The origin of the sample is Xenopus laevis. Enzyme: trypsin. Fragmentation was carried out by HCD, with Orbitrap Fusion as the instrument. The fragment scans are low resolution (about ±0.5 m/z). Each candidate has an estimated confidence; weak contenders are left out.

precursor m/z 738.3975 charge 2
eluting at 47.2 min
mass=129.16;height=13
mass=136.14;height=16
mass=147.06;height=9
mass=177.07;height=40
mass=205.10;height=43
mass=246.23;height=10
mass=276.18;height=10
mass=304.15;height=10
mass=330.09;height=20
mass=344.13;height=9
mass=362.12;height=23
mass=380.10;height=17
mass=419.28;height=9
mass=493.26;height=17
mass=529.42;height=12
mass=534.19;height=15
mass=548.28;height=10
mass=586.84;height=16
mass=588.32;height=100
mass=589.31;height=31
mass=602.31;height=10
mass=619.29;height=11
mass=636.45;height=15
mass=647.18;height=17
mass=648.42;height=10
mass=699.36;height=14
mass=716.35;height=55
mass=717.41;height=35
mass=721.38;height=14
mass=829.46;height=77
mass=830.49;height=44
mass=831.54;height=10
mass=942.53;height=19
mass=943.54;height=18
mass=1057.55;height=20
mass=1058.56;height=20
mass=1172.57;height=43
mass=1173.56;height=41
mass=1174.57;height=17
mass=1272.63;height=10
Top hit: GFVDDIIQPSKTR, probability 0.99
Calculated mass: 1474.7780 Da | Precursor error: +1.7 ppm | Intensity explained: 64% | Cleavages seen: 7 of 12 | Precursor neutral mass: 1474.780 Da | Residues the ladder does not order: G1-F2, P9-R13
Peaks accounted for:
a2	177.07
b2	205.10
a3 or y2	276.18
b3	304.15
b4	419.28
y9++	529.42
b5	534.19
y10++	586.84
y5	588.32
y5 isotope	589.31
a6	619.29
y11++	636.45
b6	647.18
y6-NH3	699.36
y6	716.35
y7	829.46
y7 isotope	830.49
y8	942.53
y9	1057.55
y10	1172.57